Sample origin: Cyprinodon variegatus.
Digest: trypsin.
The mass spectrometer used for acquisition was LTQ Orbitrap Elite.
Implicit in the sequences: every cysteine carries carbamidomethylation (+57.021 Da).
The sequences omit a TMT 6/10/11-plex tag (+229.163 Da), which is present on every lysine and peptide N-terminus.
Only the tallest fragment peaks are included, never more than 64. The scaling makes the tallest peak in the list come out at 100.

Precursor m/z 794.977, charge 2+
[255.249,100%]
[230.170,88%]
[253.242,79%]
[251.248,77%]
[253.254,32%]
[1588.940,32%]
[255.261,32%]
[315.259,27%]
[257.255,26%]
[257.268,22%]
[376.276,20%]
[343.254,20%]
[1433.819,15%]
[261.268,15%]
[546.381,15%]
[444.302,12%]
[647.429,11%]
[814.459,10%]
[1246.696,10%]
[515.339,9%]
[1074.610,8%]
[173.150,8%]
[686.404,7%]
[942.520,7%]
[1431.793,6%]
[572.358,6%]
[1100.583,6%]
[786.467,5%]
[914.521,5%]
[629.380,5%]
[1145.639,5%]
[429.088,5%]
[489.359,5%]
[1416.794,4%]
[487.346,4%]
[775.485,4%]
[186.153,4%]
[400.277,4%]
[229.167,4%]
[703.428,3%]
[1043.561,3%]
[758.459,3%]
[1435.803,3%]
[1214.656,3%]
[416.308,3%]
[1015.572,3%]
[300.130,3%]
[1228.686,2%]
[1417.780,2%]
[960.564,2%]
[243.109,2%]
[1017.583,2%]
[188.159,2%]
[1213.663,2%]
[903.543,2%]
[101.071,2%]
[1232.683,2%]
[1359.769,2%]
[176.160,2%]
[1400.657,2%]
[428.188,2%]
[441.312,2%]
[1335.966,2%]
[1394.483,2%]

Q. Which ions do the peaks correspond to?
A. y1 +K = 376.276, y2 +I = 489.359, y3 +G = 546.381, y4 +T = 647.429, y5 +Q = 775.485, y6 +Q = 903.543, y7 +G = 960.564, y8 +G = 1017.583, y9 +G = 1074.610, y10 +A = 1145.639, y11 +T = 1246.696, b1 +I = 343.254, b2 +T = 444.302, b3 +A = 515.339, b4 +G = 572.358, b5 +G = 629.380, b6 +G = 686.404, b7 +Q = 814.459, b8 +Q = 942.520, b9 +T = 1043.561, b10 +G = 1100.583, b11 +I = 1213.663, y5-NH3 = 758.459, y11-H2O = 1228.686, a1 = 315.259, a2 = 416.308, a3 = 487.346, a8 = 914.521, a9 = 1015.572, parent-NH3++ = 786.467, parent = 1588.940, int. GGQ = 243.109, int. GGGQ = 300.130, Imm-Q = 101.071, whole tag = 230.170, b11 13C = 1214.656

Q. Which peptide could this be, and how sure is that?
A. ITAGGGQQTGIK
Posterior probability: 0.99

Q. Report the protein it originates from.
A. Fibrinogen gamma chain (A0A3Q2FUE5), residues 413 to 424.